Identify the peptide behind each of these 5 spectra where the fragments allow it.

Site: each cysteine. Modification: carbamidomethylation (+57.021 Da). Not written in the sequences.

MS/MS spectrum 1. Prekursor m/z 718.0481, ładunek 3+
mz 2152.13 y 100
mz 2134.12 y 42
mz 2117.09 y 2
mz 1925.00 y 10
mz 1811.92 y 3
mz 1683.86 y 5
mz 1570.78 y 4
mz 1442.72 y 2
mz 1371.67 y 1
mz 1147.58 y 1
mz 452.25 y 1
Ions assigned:
  1147.58 y9
  1371.67 y11 +SH
  1442.72 y12 +A
  1570.78 y13 +Q
  1683.86 y14 +L
  1811.92 y15 +Q
  1925.00 y16 +L
  452.25 b4-NH3
  2152.13 precursor
Best match: QVLQLQASHK[+86.0368]ESEEALQK, 0.35; something unlisted, 0.65
Precursor neutral mass: 2151.122 Da

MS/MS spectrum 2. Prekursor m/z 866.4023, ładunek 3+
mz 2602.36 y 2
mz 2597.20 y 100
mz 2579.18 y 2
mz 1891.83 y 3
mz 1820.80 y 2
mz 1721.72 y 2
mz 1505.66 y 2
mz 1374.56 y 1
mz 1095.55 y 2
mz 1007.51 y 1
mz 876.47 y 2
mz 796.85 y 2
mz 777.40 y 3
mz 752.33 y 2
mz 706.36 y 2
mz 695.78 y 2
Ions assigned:
  706.36 y5
  777.40 y6 +A
  876.47 y7 +V
  1007.51 y8 +M
  695.78 b11 2+
  752.33 b12 2+ +L
  1721.72 b14 +SM
  1820.80 b15 +V
  1891.83 b16 +A
  2597.20 precursor
Best match: FHTVRDEECSELSMVADK[+86.0368]TEK, 0.35; something unlisted, 0.65
Precursor neutral mass: 2596.185 Da

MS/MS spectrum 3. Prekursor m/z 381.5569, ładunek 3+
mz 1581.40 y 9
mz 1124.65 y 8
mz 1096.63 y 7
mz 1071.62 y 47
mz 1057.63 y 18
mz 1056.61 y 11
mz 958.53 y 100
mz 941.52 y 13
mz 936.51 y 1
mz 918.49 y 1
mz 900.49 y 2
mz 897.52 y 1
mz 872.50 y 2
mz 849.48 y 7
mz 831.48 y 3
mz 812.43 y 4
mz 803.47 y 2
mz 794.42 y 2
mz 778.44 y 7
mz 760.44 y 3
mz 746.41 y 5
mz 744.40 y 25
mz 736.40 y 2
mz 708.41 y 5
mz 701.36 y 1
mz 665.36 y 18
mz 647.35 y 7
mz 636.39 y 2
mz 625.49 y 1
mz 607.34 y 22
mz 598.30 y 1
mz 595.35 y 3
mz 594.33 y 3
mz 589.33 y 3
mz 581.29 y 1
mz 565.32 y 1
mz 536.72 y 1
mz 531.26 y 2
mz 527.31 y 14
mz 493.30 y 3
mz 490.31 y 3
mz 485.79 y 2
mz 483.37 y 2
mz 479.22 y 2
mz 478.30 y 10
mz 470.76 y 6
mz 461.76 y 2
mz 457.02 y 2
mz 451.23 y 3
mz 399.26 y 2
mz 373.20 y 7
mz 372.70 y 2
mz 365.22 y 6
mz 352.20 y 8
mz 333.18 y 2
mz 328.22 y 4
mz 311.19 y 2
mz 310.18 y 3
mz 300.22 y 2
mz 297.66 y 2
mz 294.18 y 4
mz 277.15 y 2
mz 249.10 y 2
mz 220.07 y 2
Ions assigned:
  294.18 y2 +FK
  365.22 y3 +A
  478.30 y4 +L
  607.34 y5 +E
  744.40 y6 +H
  372.70 y6 2+
  958.53 y7 +K[+86.0368]
  1071.62 y8 +L
  399.26 b3 +ALK[+86.0368]
  665.36 b5 +HE
  333.18 b5 2+
  778.44 b6 +L
  849.48 b7 +A
  277.15 y2-NH3
  589.33 y5-H2O
  470.76 y7-H2O 2+
  527.31 y8-H2O 2+
  647.35 b5-H2O
  760.44 b6-H2O
  831.48 b7-H2O
  352.20 internal-K[+86.0368]H
  451.23 internal-HELA
  594.33 internal-LK[+86.0368]HE
Best match: ALK[+86.0368]HELAFK, 0.50; something unlisted, 0.50
Precursor neutral mass: 1141.649 Da

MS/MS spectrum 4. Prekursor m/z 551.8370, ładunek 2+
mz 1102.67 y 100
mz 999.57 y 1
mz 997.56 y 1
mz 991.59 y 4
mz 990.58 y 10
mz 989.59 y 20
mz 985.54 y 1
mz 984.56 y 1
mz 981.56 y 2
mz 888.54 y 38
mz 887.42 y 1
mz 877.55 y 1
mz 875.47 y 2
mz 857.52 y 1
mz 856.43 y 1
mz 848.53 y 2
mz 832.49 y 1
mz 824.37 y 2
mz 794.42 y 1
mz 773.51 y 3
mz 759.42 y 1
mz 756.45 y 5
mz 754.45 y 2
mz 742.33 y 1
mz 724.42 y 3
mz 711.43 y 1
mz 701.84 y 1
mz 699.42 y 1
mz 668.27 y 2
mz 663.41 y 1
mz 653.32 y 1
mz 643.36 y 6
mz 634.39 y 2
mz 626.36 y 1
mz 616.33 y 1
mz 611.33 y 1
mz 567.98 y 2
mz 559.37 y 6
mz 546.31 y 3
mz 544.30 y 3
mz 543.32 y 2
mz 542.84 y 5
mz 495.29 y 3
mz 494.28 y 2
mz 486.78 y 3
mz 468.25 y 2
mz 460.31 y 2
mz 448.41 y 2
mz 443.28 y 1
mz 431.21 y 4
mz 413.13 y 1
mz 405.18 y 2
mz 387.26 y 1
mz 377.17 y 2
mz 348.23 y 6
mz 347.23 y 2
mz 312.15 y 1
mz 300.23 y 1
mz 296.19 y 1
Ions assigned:
  347.23 y3 +SLK
  460.31 y4 +I
  559.37 y5 +V
  773.51 y6 +K[+86.0368]
  387.26 y6 2+
  888.54 y7 +D
  989.59 y8 +T
  495.29 y8 2+
  544.30 b4
  643.36 b5 +V
  756.45 b6 +I
  486.78 y8-NH3 2+
  312.15 b3-H2O
  542.84 precursor-H2O 2+
  543.32 precursor-NH3 2+
  1102.67 precursor
  431.21 internal-TDK[+86.0368]
Best match: ITDK[+86.0368]VISLK, 0.90
Modified residues: hydroxyisobutyrylation on K4
Bonds covered: 6 of 8
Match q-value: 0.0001
Protein: Unconventional myosin-VIIb (Myo7b, Q99MZ6)
Protein positions: 1843-1851
Precursor neutral mass: 1101.659 Da

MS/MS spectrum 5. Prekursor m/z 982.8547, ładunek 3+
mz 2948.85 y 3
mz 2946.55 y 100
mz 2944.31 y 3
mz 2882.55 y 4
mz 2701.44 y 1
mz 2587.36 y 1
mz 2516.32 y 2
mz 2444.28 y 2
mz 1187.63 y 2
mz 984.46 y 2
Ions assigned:
  1187.63 y21 2+
  2516.32 y23 +AA
  2587.36 y24 +A
  2946.55 precursor
Best match: M[+15.9949]VLAAAGGVEHQQLLDLAQK[+72.0211]HLSSVSR, 0.25; something unlisted, 0.75
Precursor neutral mass: 2945.542 Da

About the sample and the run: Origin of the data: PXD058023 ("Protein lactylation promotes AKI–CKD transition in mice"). Sample source (organism): Mus musculus. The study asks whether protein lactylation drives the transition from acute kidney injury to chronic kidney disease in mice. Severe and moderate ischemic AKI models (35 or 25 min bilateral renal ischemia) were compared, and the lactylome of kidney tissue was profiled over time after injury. Proteolysis was carried out with trypsin. Mass spectrometer: timsTOF Pro. Processing: isotope clusters collapsed and converted to charge 1; other peaks left as measured.